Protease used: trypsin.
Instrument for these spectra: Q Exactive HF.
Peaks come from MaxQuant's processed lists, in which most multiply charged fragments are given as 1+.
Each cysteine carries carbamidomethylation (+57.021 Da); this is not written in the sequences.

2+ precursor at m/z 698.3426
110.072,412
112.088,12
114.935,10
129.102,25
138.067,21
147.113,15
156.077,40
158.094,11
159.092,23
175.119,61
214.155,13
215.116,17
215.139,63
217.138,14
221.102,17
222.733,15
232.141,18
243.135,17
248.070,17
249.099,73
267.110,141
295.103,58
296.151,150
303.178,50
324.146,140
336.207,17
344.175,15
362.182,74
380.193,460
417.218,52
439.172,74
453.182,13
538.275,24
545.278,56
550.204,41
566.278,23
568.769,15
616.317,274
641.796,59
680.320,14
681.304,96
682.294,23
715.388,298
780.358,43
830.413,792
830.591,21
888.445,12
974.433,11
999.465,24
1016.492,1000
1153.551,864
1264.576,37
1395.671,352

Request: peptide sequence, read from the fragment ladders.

Precursor (2+) at m/z 698.3426: neutral mass 1394.671 Da.

The y ions, taken from the C-terminus, build up from water plus a proton (19.018):
y1 175.119: +156.101 = R
y2 232.141: +57.022 = G
y3 303.178: +71.037 = A
y4 417.218: +114.040 = N
y5 545.278: +128.060 = Q
y6 616.317: +71.039 = A
y7 715.388: +99.071 = V
y8 830.413: +115.025 = D
y9 1016.492: +186.079 = W
y10 1153.551: +137.059 = H
Interval from the last y ion to the full peptide (MH+): 242.13 = possibly E + L/I, or K + N (order not shown)

Stepping through the b ions from the N-terminus, beginning from a proton (1.007):
b2 243.135: +242.128 = possibly E + L/I, or K + N (order not shown)
b3 380.193: +137.058 = H
b4 566.278: +186.085 = W
b5 681.304: +115.026 = D
b6 780.358: +99.054 = V

Reading, N- to C-terminus: {242.128}HWDVAQNAGR (unresolved stretches are given as masses).

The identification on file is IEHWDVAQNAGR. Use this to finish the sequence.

IE accounts for the 242.128 gap (calc. 242.127).
Whole peptide: calculated 1394.669 Da, measured 1394.671.

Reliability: near certain
Labelled peaks:
y9+ 1016.492
y10+ 1153.551
y8+ 830.413
b3+ 380.193
immonium H 110.072
precursor+ 1395.671
y7+ 715.388
y6+ 616.317
internal-HW-CO 296.151
internal-EH 267.110
internal-HW 324.146
b5+ 681.304
b3-H2O+ 362.182
internal-HWD 439.172
internal-EH-H2O 249.099
a2+ 215.139
y1+ 175.119
y11++ 641.796
y5+ 545.278
y4+ 417.218
y3+ 303.178
b6+ 780.358
y11-H2O+ 1264.576
y9-NH3+ 999.465
a4+ 538.275
b4+ 566.278
immonium W 159.092
y2+ 232.141
y2-NH3+ 215.116
b2+ 243.135
y10-NH3++ 568.769
immonium R-NH3 112.088
y1-NH3+ 158.094